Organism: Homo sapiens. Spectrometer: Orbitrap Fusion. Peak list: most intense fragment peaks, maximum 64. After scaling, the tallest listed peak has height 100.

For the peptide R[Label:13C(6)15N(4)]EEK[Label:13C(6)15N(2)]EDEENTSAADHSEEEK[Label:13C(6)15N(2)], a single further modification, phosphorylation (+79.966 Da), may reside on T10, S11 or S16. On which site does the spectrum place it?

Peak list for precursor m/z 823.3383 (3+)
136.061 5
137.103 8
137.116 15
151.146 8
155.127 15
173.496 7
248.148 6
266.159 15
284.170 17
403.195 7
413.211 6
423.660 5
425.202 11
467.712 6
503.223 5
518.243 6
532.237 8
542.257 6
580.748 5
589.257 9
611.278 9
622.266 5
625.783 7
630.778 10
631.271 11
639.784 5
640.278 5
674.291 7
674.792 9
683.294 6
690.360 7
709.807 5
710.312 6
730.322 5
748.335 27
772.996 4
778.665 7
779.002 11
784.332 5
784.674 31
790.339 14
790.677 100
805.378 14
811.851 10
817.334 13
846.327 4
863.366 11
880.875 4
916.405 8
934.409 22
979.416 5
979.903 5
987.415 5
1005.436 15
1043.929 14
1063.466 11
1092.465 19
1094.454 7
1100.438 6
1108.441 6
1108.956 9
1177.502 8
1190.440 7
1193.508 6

Compatible with y6++ at 423.660, b11++ at 683.294 and b14++ at 811.851: S16. Not compatible: S11. S16 accounts for b11++ at 683.294, b14++ at 811.851 and y10 at 1190.440, which T10 cannot do. Site = S16; peptide = R[Label:13C(6)15N(4)]EEK[Label:13C(6)15N(2)]EDEENTSAADHS[Phospho]EEEK[Label:13C(6)15N(2)].

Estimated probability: 99%
Explained peaks: prec-H3PO4+++ 790.677, y6-H3PO4 748.335, b7 934.409, y10-H3PO4 1092.465, y2 284.170, y2-H2O 266.159, y1-H2O 137.116, y1 155.127, y9-H3PO4 1005.436, b6 805.378, b18-H3PO4++ 1043.929, prec-H2O+++ 817.334, y7-H3PO4 863.366, b10-NH3++ 631.271, b3 425.202, b8 1063.466, b10-H2O++ 630.778, b14++ 811.851, b9++ 589.257, b19-H3PO4++ 13C 1108.956, b11-NH3++ 674.792, y5-H3PO4 611.278, b8++ 532.237, b7-H2O 916.405, b9 1177.502, y10 1190.440, b11-H2O++ 674.291, b5 690.360, b6++ 403.195, y4 542.257, b7++ 467.712, y11-H3PO4 1193.508, b11++ 683.294, b12-NH3++ 710.312, y3 413.211, b19-H3PO4++ 1108.441, b10++ 639.784, y6++ 423.660, b9-NH3++ 580.748, y9-H3PO4++ 503.223, b17-H3PO4++ 13C 979.903, b12-H2O++ 709.807, b10++ 13C 640.278, b17-H3PO4++ 979.416, y6 846.327